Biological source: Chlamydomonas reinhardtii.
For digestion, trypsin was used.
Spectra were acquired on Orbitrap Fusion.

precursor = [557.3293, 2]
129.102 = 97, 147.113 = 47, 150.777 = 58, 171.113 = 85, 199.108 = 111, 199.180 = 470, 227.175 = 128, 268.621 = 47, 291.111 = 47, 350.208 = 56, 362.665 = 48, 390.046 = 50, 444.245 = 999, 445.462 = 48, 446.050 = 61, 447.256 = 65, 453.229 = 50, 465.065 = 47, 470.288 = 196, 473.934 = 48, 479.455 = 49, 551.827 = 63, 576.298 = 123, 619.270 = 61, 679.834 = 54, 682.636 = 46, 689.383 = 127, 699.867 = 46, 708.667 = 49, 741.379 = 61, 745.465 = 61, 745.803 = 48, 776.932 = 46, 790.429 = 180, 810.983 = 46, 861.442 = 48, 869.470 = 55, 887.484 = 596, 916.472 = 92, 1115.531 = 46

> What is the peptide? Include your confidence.
1. IIPTLEGSGVK, probability 99%

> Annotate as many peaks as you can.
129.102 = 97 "y1-H2O", 147.113 = 47 "y1", 150.777 = 58 "n/a", 171.113 = 85 "internal PT-CO", 199.108 = 111 "internal PT", 199.180 = 470 "a2", 227.175 = 128 "b2", 268.621 = 47 "n/a", 291.111 = 47 "n/a", 350.208 = 56 "n/a", 362.665 = 48 "n/a", 390.046 = 50 "n/a", 444.245 = 999 "y9^2", 445.462 = 48 "n/a", 446.050 = 61 "n/a", 447.256 = 65 "y5", 453.229 = 50 "n/a", 465.065 = 47 "n/a", 470.288 = 196 "n/a", 473.934 = 48 "n/a", 479.455 = 49 "n/a", 551.827 = 63 "n/a", 576.298 = 123 "y6", 619.270 = 61 "n/a", 679.834 = 54 "n/a", 682.636 = 46 "n/a", 689.383 = 127 "y7", 699.867 = 46 "n/a", 708.667 = 49 "n/a", 741.379 = 61 "n/a", 745.465 = 61 "n/a", 745.803 = 48 "n/a", 776.932 = 46 "n/a", 790.429 = 180 "y8", 810.983 = 46 "n/a", 861.442 = 48 "n/a", 869.470 = 55 "y9-H2O", 887.484 = 596 "y9", 916.472 = 92 "n/a", 1115.531 = 46 "n/a"

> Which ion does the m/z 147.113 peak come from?
m/z 147.113 represents y1, namely the last residue (K), charge 1+.

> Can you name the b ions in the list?
b2.

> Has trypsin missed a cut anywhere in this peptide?
No, none.

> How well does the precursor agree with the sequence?
-0.1 ppm, based on a calculated m/z of 557.3293.